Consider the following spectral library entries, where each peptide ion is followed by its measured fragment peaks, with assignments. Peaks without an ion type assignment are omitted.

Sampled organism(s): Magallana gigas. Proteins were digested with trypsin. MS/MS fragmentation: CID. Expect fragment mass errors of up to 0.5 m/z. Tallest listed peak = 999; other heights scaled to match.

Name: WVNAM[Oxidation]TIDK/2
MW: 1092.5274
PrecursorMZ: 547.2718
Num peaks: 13
258.2 246 a2
262.2 46 y2
286.1 200 b2
383.1 51 b3-NH3
400.3 53 b3
538.3 390 prec-H2O²⁺
601.4 66 b5-NH3
623.3 55 y5
694.4 309 y6
808.4 999 y7
809.4 224 y7 M+1
907.5 58 y8
947.4 33 b8
Certainty: 0.99

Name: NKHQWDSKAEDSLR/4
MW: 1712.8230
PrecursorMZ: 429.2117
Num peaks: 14
347.9 203 b5²⁺
362.3 264 b3-H2O
375.4 216 y3
405.2 276 b6²⁺
439.8 999 b7-H2O²⁺ or y11-H2O³⁺
445.9 180 y11³⁺
453.5 702 y8²⁺
490.4 266 y4
491.5 434 y12³⁺ or b4-NH3
511.0 844 y9²⁺
534.3 457 y13³⁺
604.1 405 y10²⁺ or b10-H2O²⁺
619.3 191 y5
690.5 204 y6
Certainty: 0.99

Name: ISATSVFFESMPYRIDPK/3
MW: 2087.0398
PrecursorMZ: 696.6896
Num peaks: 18
226.2 55 y2-H2O
244.2 436 y2
442.2 56 b5-H2O
541.3 87 b6-H2O
559.3 66 b6
618.6 98 y10²⁺
765.7 616 y12²⁺
809.1 64 b14²⁺
815.3 397 y13²⁺
858.7 613 y14²⁺
909.3 734 y15²⁺
914.3 999 b16-H2O²⁺
923.0 611 b16²⁺
935.6 98 y16-H2O²⁺
944.5 948 y16²⁺
979.0 105 y17-H2O²⁺
979.9 188 y17-NH3²⁺
988.0 445 y17²⁺
Certainty: 0.99

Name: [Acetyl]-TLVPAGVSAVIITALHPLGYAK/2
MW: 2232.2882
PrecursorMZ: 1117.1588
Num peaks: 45
356.2 32 b3
438.3 30 y4
551.3 28 y5
581.1 29 b6
648.4 375 y6
649.4 77 y6 M+1
680.3 157 b7
681.4 39 b7 M+1
767.4 95 b8
768.5 31 b8 M+1
777.6 25 y15²⁺
785.5 348 y7
786.5 65 y7 M+1
820.3 136 b9-H2O
855.7 28 y17²⁺
898.6 236 y8
899.6 72 y8 M+1
937.3 243 b10
938.4 68 b10 M+1
939.9 999 y19²⁺
969.6 225 y9
970.7 52 y9 M+1
989.5 90 y20²⁺
1050.4 164 b11
1051.5 47 b11 M+1
1070.6 303 y10
1071.6 98 y10 M+1
1163.4 125 b12
1164.5 55 b12 M+1
1183.7 265 y11
1184.7 95 y11 M+1
1264.5 45 b13
1265.7 29 b13 M+1
1296.7 289 y12
1297.7 159 y12 M+1
1395.8 127 y13
1396.7 109 y13 M+1
1466.8 65 y14
1467.8 40 y14 M+1
1553.8 208 y15
1554.8 120 y15 M+1
1585.7 274 b16
1586.7 159 b16 M+1
1878.0 366 y19
1879.0 320 y19 M+1
Certainty: 0.90